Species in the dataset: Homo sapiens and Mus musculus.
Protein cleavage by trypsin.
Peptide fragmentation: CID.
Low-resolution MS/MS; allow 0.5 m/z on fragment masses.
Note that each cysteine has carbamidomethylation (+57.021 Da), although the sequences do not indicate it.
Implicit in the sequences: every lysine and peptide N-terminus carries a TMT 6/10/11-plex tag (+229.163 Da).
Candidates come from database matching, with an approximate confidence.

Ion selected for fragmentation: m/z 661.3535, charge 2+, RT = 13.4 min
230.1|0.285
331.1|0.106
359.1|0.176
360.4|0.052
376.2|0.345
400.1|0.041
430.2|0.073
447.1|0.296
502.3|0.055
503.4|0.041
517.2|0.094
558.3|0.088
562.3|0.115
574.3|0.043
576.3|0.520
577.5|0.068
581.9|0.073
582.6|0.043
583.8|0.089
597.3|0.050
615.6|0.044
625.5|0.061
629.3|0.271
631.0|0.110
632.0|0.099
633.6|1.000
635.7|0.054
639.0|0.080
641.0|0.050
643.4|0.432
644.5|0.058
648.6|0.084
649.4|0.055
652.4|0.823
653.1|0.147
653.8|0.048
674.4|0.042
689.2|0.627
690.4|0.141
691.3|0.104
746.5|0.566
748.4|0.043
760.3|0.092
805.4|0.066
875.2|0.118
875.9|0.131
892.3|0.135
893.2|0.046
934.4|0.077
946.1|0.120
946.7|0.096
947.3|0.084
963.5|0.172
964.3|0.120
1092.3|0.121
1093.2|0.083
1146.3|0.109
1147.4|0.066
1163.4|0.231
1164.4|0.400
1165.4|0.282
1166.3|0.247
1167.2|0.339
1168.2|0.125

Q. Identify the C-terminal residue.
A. Lysine (K).

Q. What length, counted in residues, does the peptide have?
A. Residues: 9.

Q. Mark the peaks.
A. 331.1 -> a1, 359.1 -> b1, 376.2 -> y1, 430.2 -> b2, 517.2 -> b3, 562.3 -> y3, 574.3 -> b4, 633.6 -> y4, 652.4 -> p-H2O++, 689.2 -> b5, 690.4 -> b5 M+1, 748.4 -> y5, 760.3 -> b6, 805.4 -> y6, 892.3 -> y7, 893.2 -> y7 M+1, 963.5 -> y8, 964.3 -> y8 M+1

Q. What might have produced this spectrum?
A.
1. EASGDAGEK: very strong